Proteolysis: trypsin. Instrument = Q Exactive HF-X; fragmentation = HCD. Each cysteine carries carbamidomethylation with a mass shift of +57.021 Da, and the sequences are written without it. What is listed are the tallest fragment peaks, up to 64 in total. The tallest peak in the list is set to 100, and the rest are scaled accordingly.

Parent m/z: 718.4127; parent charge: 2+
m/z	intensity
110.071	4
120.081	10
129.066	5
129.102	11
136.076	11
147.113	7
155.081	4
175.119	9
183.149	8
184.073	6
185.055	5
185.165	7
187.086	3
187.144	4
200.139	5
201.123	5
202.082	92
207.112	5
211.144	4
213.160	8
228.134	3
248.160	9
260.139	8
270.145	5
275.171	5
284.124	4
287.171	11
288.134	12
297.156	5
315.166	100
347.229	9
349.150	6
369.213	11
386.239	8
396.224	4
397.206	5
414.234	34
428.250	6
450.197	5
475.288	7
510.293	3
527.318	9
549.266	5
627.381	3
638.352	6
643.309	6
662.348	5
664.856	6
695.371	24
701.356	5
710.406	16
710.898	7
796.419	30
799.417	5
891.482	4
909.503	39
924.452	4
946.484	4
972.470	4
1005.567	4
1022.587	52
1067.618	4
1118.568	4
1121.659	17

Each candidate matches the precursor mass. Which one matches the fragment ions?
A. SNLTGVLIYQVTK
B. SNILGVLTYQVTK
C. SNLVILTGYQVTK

C.

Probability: 99%
Peak annotations: 129.102 y1-H2O, 136.076 Imm-Y, 147.113 y1, 184.073 b2-H2O, 185.055 b2-NH3, 185.165 internal LV-CO, 200.139 internal NL-CO, 201.123 internal VT, 202.082 b2, 213.160 internal LV, 228.134 internal NL, 248.160 y2, 287.171 a3, 297.156 b3-H2O, 315.166 b3, 347.229 y3, 349.150 internal GYQ, 386.239 a4, 396.224 b4-H2O, 397.206 b4-NH3, 414.234 b4, 450.197 internal TGYQ, 475.288 y4, 510.293 b5-NH3, 527.318 b5, 638.352 y5, 695.371 y6, 796.419 y7, 909.503 y8, 1005.567 y9-NH3, 1022.587 y9, 1121.659 y10